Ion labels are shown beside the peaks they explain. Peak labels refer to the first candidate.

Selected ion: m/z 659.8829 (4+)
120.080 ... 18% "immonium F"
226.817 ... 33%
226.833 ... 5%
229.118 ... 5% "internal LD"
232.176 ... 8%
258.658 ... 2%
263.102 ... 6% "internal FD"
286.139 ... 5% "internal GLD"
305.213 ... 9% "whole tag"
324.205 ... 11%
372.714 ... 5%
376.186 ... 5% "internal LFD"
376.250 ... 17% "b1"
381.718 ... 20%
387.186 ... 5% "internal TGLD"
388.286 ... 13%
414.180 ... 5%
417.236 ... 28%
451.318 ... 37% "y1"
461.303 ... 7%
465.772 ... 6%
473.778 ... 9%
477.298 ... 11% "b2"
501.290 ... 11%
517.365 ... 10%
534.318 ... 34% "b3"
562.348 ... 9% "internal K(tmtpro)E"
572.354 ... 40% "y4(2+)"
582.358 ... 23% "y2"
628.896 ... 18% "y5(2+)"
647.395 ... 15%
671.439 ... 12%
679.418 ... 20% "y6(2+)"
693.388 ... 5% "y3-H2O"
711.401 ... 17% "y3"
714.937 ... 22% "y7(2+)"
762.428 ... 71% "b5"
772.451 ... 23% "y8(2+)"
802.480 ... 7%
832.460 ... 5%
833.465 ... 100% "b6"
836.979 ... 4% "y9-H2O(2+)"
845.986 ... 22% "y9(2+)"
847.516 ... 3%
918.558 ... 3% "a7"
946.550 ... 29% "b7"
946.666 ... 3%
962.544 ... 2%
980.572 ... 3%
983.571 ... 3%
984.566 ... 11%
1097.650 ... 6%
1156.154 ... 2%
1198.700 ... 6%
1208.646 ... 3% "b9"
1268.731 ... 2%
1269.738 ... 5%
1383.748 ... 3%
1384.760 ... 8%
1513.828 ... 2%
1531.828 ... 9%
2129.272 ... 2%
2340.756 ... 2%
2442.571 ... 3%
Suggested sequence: (tmtpro)-ATGLDALFDATIK(tmtpro)EMK(tmtpro)
Estimated probability: 65%
Not ruled out: (tmtpro)-ATGLDALFDATLK(tmtpro)EMK(tmtpro) [35%]
Precursor neutral mass: 2635.502 Da

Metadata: Proteolysis was carried out with trypsin. Instrument of acquisition: Orbitrap Fusion Lumos.